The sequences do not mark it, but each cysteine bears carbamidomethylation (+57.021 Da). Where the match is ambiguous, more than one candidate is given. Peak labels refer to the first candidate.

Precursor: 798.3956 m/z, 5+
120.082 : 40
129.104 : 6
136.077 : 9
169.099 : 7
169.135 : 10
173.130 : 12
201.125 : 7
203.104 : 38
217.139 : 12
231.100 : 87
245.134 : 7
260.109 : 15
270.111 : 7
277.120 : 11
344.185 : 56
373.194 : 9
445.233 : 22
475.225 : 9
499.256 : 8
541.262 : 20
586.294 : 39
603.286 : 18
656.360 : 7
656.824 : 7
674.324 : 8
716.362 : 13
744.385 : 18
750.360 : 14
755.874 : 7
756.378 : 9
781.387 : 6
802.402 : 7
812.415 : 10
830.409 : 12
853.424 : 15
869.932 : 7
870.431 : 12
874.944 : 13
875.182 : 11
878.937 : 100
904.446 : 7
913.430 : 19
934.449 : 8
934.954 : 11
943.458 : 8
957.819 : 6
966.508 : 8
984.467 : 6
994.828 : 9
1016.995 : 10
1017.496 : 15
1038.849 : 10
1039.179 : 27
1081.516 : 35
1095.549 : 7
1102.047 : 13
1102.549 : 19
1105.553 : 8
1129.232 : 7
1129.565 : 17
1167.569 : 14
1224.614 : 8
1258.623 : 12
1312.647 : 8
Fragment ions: 445.23 y4; 716.36 y6 +RD; 853.42 y7 +H; 966.51 y8 +I; 1095.55 y9 +E; 1258.62 y10 +Y; 744.39 y12++ +TK; 830.41 y14++ +GD; 878.94 y15++ +P; 586.29 y15+++; 943.46 y16++ +E; 1017.00 y17++ +F; 1102.05 y19++ +GL; 1167.57 y20++ +M; 957.82 y25+++; 1038.85 y27+++ +DQ; 1105.55 y29+++ +SL; 1129.23 y30+++ +A; 231.10 b2 +TE; 344.19 b3 +L; 475.23 b4 +M; 603.29 b5 +Q; 674.32 b6 +A; 869.93 y15-H2O++; 870.43 y15-NH3++; 934.45 y16-H2O++; 934.95 y16-NH3++; 913.43 b17-NH3++; 203.10 a2; 173.13 internal SL-CO; 201.13 internal SL; 217.14 internal LM-CO; 245.13 internal LM; 260.11 internal MQ; 270.11 internal PGD; 277.12 internal FE; 373.19 internal LMQ; 499.26 internal PGDTK; 120.08 imm(F); 136.08 imm(Y); 1017.50 y17++ isotope; 1039.18 y27+++ isotope; 1102.55 y19++ isotope; 1129.57 y30+++ isotope
Top candidate: TELMQASLDQSVTHLMGLFEPGDTKYEIHRDPTLD
Assignment confidence: very high, 99%
Modifications: none | Formula: C173H271N45O59S2 | Theoretical neutral mass: 3986.9030 Da | Explained intensity: 80% | Cleavages seen: 20 of 34 | Protein match: Intestinal-type alkaline phosphatase (ALPI, P09923) | Residues: 270-304 | Taxon: Homo sapiens | Residues whose order the peaks leave open: T1-E2, S7-L8, D9-Q10, S11-L15, G17-L18, G22-D23, T24-K25, R30-D31, P32-D35

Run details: Sample: Homo sapiens. Fragmentation by HCD.